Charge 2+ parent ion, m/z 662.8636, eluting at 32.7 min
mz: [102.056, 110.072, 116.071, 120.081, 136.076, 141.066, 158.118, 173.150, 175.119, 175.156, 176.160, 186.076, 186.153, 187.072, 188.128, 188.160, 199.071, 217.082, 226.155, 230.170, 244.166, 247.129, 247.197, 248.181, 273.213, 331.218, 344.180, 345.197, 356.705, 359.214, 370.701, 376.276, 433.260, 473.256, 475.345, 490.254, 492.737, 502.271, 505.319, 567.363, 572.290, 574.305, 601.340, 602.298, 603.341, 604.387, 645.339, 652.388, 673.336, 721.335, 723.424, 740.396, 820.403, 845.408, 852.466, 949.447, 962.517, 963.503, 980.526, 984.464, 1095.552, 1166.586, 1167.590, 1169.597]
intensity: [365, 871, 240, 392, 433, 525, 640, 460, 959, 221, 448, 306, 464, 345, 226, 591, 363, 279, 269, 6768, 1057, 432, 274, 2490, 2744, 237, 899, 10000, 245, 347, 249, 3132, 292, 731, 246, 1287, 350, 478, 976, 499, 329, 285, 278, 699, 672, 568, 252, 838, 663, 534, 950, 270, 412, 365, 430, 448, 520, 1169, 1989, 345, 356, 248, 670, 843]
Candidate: [TMT6plex]-N[Deamidated]QEAFEK[TMT6plex]
Confidence in the match: 0.99
Competing matches: none in contention
PTMs: a TMT 6/10/11-plex tag on the N-terminus, deamidation on N1 and a TMT 6/10/11-plex tag on K7 | Monoisotopic mass: 1323.7076 Da | Error: +3.8 ppm | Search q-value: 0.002 | Observed mass: 1323.713 Da
Marked peaks: {"102.056": "Imm-E", "120.081": "Imm-F", "230.170": "tag ion", "345.197": "b1", "376.276": "y1", "473.256": "b2", "505.319": "y2", "574.305": "a3", "602.298": "b3", "645.339": "a4", "652.388": "y3", "673.336": "b4", "723.424": "y4", "820.403": "b5", "852.466": "y5", "949.447": "b6", "962.517": "y6-H2O", "963.503": "y6-NH3", "980.526": "y6"}

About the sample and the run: Sample species: Mus musculus. Recorded for this sample: strain: C57BL/6 background; material: tibialis anterior muscle; health: mixed: healthy and Duchenne muscular dystrophy models; multiplexed genotypes: wild type, mdx, mdx52 (3 mice each); fraction: IEF fraction 15. Digestion protease: trypsin. Which instrument and fragmentation? Q Exactive and HCD.